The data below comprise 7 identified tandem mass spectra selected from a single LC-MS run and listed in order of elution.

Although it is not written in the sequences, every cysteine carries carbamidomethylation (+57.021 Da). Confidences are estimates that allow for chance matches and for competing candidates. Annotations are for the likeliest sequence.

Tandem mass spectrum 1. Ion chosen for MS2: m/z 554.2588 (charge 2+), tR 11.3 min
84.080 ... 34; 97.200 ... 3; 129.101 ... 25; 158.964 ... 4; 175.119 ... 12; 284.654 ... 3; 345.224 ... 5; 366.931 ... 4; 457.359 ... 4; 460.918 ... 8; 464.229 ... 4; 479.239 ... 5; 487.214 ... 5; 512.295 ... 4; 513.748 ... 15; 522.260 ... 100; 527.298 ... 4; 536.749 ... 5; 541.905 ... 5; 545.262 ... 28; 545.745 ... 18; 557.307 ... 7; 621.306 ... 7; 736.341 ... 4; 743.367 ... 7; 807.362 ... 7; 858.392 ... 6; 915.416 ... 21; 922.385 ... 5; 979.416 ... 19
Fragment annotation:
- 175.119: y1
- 345.224: y3
- 621.306: y5
- 736.341: y6
- 807.362: y7
- 922.385: y8
- 979.416: y9
- 487.214: b5
- 557.307: y5-CH4SO
- 743.367: y7-CH4SO
- 858.392: y8-CH4SO
- 915.416: y9-CH4SO
- 522.260: p-CH4SO++
- 545.262: p-H2O++
- 545.745: p-NH3++
- 84.080: K-NH3 immonium
Best hit: KGDADM[Oxidation]EAVR
Posterior probability: 0.99

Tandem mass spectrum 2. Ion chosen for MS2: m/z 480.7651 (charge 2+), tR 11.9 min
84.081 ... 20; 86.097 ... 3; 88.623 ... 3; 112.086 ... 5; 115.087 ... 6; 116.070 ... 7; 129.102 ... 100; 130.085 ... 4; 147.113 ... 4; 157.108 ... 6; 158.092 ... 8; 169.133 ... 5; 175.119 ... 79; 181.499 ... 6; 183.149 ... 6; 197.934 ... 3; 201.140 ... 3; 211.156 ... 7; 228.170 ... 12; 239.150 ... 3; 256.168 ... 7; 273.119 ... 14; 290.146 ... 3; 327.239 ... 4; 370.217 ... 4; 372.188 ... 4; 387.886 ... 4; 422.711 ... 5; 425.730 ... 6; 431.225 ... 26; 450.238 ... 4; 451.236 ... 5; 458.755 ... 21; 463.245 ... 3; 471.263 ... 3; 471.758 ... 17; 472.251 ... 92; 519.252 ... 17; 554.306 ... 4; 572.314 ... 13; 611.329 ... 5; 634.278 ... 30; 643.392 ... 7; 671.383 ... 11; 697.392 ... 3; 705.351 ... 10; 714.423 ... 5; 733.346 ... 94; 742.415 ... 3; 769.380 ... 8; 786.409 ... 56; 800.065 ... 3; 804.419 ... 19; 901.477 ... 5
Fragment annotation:
- 175.119: y1
- 290.146: y2
- 705.351: y6
- 804.419: y7
- 370.217: b3
- 471.263: b4
- 572.314: b5
- 671.383: b6
- 786.409: b7
- 157.108: y1-H2O
- 158.092: y1-NH3
- 273.119: y2-NH3
- 372.188: y3-NH3
- 239.150: b2-NH3
- 554.306: b5-H2O
- 769.380: b7-NH3
- 471.758: p-H2O++
- 472.251: p-NH3++
- 112.086: R-NH3 immonium
Best hit: RVNTTVDR
Posterior probability: 0.99
Further peaks fit a co-eluting peptide: VKVDENTR, charge 2, m/z 480.76; its peaks: b2 228.170, b3 327.239, y4 519.252, y5 634.278, y6 733.346

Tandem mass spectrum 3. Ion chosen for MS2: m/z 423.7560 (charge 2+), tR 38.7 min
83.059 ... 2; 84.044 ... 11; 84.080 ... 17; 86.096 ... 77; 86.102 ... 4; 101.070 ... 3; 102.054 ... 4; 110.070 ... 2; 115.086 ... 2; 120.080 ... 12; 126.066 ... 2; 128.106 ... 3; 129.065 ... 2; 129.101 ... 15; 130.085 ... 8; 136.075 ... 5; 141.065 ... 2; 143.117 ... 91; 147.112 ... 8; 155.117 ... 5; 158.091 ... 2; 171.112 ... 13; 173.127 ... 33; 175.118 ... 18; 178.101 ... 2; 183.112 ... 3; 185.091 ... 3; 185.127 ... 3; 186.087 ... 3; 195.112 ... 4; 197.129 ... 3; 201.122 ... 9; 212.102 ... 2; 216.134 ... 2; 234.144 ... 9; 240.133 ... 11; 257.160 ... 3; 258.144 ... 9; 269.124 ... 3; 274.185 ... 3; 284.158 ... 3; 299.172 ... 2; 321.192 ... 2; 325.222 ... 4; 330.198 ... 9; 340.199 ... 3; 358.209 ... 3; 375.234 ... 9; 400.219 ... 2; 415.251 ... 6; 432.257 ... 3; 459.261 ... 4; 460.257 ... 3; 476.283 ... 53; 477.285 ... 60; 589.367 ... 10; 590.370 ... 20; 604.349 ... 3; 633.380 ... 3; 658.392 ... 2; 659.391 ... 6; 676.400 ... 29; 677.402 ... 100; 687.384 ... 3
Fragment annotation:
- 175.118: y1
- 274.185: y2
- 375.234: y3
- 476.283: y4
- 589.367: y5
- 676.400: y6
- 171.112: b2
- 258.144: b3
- 158.091: y1-NH3
- 257.160: y2-NH3
- 358.209: y3-NH3
- 459.261: y4-NH3
- 658.392: y6-H2O
- 240.133: b3-H2O
- 143.117: a2
- 173.127: internal LS-CO
- 183.112: internal LS-H2O
- 201.122: internal LS
- 415.251: internal LSIT
- 86.096: L/I immonium
Best hit: GLSITTVR
Posterior probability: 0.99

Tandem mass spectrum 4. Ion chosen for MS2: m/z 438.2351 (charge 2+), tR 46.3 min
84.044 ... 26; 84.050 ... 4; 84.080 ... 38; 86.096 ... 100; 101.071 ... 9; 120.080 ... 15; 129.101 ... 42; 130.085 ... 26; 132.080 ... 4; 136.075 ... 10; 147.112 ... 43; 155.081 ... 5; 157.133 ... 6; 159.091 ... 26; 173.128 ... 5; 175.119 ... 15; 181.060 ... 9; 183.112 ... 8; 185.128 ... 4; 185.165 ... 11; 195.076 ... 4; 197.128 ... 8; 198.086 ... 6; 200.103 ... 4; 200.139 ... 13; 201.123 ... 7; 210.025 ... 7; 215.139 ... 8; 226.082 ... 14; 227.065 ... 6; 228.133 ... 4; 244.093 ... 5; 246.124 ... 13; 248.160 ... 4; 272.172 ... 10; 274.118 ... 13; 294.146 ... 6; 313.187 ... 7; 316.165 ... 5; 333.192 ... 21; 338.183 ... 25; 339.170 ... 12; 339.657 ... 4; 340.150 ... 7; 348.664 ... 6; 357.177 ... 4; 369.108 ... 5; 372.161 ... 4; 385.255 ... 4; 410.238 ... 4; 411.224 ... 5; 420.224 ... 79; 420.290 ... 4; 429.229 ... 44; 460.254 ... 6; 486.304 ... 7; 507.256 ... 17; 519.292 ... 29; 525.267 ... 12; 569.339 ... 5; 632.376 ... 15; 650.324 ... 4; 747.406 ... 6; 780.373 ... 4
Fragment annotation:
- 147.112: y1
- 333.192: y2
- 420.224: y3
- 519.292: y4
- 632.376: y5
- 747.406: y6
- 244.093: b2
- 357.177: b3
- 129.101: y1-H2O
- 130.085: y1-NH3
- 316.165: y2-NH3
- 226.082: b2-H2O
- 227.065: b2-NH3
- 339.170: b3-H2O
- 340.150: b3-NH3
- 525.267: b5-H2O
- 101.071: a1
- 429.229: p-H2O++
- 246.124: internal SW-CO
- 274.118: internal SW
- 84.044: Q-NH3 immonium
- 84.080: K-NH3 immonium
- 86.096: L/I immonium
- 159.091: W immonium
Best hit: QDLVSWK
Posterior probability: 0.99

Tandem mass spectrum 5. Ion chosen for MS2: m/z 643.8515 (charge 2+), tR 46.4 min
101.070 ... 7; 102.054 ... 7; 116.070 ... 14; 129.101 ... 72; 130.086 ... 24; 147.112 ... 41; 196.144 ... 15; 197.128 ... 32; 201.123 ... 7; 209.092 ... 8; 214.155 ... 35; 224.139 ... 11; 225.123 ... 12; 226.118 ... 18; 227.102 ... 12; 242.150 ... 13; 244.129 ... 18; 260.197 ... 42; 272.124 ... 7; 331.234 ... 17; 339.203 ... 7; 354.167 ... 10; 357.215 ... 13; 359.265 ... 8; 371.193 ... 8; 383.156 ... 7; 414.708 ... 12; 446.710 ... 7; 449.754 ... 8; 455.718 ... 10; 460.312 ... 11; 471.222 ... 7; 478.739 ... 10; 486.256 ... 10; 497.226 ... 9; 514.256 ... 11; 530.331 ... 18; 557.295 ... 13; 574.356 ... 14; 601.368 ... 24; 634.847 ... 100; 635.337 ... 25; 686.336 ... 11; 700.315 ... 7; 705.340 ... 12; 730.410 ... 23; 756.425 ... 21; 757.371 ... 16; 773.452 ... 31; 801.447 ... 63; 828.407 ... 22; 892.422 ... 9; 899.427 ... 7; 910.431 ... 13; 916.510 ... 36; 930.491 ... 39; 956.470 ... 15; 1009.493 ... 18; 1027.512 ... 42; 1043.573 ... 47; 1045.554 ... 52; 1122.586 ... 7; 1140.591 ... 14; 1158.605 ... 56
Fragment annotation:
- 147.112: y1
- 260.197: y2
- 331.234: y3
- 530.331: y5
- 601.368: y6
- 730.410: y7
- 801.447: y8
- 930.491: y9
- 1043.573: y10
- 1158.605: y11
- 244.129: b2
- 357.215: b3
- 486.256: b4
- 557.295: b5
- 686.336: b6
- 757.371: b7
- 828.407: b8
- 414.708: b8++
- 956.470: b9
- 478.739: b9++
- 1027.512: b10
- 514.256: b10++
- 1140.591: b11
- 129.101: y1-H2O
- 130.086: y1-NH3
- 226.118: b2-H2O
- 227.102: b2-NH3
- 339.203: b3-H2O
- 1009.493: b10-H2O
- 1122.586: b11-H2O
- 634.847: p-H2O++
- 635.337: p-NH3++
- 272.124: internal AEA
- 101.070: Q immonium
- 102.054: E immonium
Best hit: KDLEAEAAQALK
Posterior probability: 0.99

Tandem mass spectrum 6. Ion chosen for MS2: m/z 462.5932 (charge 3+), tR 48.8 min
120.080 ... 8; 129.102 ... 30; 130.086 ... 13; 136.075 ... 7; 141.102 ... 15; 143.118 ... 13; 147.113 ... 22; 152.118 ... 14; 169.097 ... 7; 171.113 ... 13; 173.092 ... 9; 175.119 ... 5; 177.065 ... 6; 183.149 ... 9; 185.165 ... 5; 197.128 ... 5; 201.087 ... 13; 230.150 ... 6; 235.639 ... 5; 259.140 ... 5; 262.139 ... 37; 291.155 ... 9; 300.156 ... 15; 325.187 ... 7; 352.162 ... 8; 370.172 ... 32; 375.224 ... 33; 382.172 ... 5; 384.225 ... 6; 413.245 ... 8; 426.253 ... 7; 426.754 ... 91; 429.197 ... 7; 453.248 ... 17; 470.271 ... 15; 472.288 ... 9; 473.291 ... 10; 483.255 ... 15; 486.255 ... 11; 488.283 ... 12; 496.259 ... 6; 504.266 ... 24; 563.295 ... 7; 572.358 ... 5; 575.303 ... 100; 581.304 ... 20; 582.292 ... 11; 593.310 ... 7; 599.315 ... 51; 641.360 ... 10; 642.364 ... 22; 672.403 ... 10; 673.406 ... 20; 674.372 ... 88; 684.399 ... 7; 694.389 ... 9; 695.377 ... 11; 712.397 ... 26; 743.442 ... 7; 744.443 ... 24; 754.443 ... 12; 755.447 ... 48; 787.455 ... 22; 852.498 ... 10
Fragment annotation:
- 147.113: y1
- 262.139: y2
- 375.224: y3
- 504.266: y4
- 575.303: y5
- 674.372: y6
- 787.455: y7
- 230.150: b2
- 384.225: b4
- 599.315: b6
- 712.397: b7
- 129.102: y1-H2O
- 130.086: y1-NH3
- 486.255: y4-H2O
- 453.248: b5-H2O
- 581.304: b6-H2O
- 582.292: b6-NH3
- 291.155: b6-H2O++
- 694.389: b7-H2O
- 695.377: b7-NH3
- 684.399: a7
- 143.118: internal VA-CO
- 171.113: internal VA
- 173.092: internal AE-CO
- 201.087: internal AE
- 300.156: internal VAE
- 370.172: internal PGSQ
- 429.197: internal AELD
- 483.255: internal PGSQI
Best hit: KTPGSQIVAELDK
Posterior probability: 0.99

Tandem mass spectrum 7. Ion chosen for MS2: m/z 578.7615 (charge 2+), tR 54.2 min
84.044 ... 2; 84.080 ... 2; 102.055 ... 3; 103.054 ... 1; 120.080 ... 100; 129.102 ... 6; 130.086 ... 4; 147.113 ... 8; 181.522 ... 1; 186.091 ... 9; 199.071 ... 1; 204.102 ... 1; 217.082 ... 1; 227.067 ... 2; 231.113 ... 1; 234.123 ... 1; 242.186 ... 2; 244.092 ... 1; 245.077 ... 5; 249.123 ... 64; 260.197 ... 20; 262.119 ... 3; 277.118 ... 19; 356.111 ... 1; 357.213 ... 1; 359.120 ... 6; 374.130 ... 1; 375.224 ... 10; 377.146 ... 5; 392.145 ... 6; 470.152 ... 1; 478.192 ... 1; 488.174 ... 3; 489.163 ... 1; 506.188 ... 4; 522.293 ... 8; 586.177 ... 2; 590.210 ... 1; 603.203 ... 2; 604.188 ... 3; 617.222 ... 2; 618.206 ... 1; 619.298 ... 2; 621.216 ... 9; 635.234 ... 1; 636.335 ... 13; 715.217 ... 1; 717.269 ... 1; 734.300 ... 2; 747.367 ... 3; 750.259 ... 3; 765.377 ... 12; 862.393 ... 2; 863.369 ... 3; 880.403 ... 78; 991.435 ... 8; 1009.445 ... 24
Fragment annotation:
- 147.113: y1
- 260.197: y2
- 375.224: y3
- 522.293: y4
- 636.335: y5
- 765.377: y6
- 880.403: y7
- 1009.445: y8
- 277.118: b2
- 392.145: b3
- 635.234: b5
- 129.102: y1-H2O
- 130.086: y1-NH3
- 242.186: y2-H2O
- 357.213: y3-H2O
- 747.367: y6-H2O
- 862.393: y7-H2O
- 991.435: y8-H2O
- 617.222: b5-H2O
- 618.206: b5-NH3
- 249.123: a2
- 217.082: internal ED-CO
- 227.067: internal ED-H2O
- 234.123: internal NF-CO
- 244.092: internal EN
- 245.077: internal ED
- 262.119: internal NF
- 359.120: internal DEN
- 377.146: internal NFD
- 506.188: internal DENF
- 84.044: E-H2O immonium
- 84.080: K-NH3 immonium
- 102.055: E immonium
- 120.080: F immonium
Best hit: FEDENFDLK
Posterior probability: 0.99

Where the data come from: Species of origin: Lathyrus oleraceus. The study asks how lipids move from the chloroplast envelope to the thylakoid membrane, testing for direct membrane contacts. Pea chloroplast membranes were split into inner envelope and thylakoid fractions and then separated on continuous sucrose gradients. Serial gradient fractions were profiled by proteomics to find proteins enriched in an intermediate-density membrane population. Sample conditions: material: chloroplast membrane fraction; extract: sucrose gradient membrane fraction, in-gel tryptic digest. The sample was digested using trypsin. Instrument used: Orbitrap Eclipse.